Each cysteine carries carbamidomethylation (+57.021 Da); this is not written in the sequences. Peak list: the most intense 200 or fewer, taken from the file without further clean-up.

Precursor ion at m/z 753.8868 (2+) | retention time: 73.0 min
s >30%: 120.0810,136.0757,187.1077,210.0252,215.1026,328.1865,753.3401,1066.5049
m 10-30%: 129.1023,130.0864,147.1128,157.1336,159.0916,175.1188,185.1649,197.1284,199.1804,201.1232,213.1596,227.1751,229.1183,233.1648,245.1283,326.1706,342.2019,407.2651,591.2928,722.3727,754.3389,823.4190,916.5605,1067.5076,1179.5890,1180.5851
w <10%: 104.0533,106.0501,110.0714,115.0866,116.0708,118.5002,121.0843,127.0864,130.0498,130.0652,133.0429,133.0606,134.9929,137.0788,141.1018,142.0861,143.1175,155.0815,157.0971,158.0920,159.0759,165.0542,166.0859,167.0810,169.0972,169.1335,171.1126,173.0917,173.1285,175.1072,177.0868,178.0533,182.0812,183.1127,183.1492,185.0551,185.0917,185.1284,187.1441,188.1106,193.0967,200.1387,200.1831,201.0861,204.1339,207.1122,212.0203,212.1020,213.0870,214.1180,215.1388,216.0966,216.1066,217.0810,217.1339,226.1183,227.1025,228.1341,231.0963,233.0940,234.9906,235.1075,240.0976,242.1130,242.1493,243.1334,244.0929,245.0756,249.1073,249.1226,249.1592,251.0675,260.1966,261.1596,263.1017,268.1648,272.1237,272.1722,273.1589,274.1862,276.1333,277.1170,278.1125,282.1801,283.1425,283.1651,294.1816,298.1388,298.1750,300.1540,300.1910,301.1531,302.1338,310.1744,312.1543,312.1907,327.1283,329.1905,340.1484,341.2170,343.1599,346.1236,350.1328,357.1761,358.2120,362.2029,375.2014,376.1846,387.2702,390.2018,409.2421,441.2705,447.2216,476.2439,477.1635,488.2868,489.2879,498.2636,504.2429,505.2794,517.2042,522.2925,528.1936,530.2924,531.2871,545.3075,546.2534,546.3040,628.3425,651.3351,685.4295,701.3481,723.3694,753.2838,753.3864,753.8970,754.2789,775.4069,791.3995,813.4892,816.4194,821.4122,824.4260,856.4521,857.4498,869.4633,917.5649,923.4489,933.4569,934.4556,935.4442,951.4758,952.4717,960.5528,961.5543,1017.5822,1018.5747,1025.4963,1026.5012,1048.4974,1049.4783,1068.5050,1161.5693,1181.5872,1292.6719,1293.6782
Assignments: y1+ at 147.11 | y2+ at 260.20 | y3+ at 407.27 | y4+ at 522.29 | y5+ at 651.34 | y6+ at 722.37 | y7+ at 823.42 | y8+ at 951.48 | y8++ at 476.24 | y9+ at 1066.50 | y10+ at 1179.59 | y11+ at 1292.67 | b2+ at 215.10 | b3+ at 328.19 | b4+ at 441.27 | y1-H2O+ at 129.10 | y1-NH3+ at 130.09 | y8-NH3+ at 934.46 | y9-H2O+ at 1048.50 | y9-NH3+ at 1049.48 | y10-H2O+ at 1161.57 | b3-H2O+ at 310.17 | a2+ at 187.11 | a3+ at 300.19 | int(TA-H2O) at 155.08 | int(TA) at 173.09 | int(VL-CO) at 185.16 | int(LL-CO) at 199.18 | int(AE) at 201.09 | int(LD-CO) at 201.12 | int(VL) at 213.16 | int(DQ-CO) at 216.10 | int(ED-CO) at 217.08 | int(LL) at 227.18 | int(LD) at 229.12 | int(FI-CO) at 233.16 | int(DF-CO) at 235.11 | int(DQ) at 244.09 | int(ED) at 245.08 | int(FI) at 261.16 | int(DF) at 263.10 | int(QTA-H2O) at 283.14 | int(QTA) at 301.15 | int(TAE) at 302.13 | int(LLD) at 342.20 | int(LDQ) at 357.18 | int(DFI) at 376.18 | imm F at 120.08 | imm F iso1 at 121.08 | a2+ iso1 at 188.11 | int(LL-CO) iso1 at 200.18 | b2+ iso1 at 216.11 | b3+ iso1 at 329.19 | y6+ iso1 at 723.37 | y7+ iso1 at 824.43 | y8+ iso1 at 952.47 | y9+ iso1 at 1067.51 | y9+ iso2 at 1068.51 | y10+ iso1 at 1180.59 | y10+ iso2 at 1181.59 | y11+ iso1 at 1293.68
Assignment: DVLLDQTAEDFIK
Posterior probability: 99%
Next best: -
Modifications: none | Elemental formula: C67H107N15O24 | Error: -1.5 ppm | Order taken from the database: D1-V2

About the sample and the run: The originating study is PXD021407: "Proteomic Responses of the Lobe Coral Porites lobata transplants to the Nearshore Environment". The biological source of the sample is Porites lobata. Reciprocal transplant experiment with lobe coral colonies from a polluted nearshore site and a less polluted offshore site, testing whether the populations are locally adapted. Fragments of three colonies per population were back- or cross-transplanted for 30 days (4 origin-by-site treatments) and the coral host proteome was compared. Experimental condition: material: coral fragment; extract: host S9 post-mitochondrial protein fraction, tryptic digest. Proteolytic enzyme: trypsin. Instrument used: Q Exactive. Fragmentation used: HCD.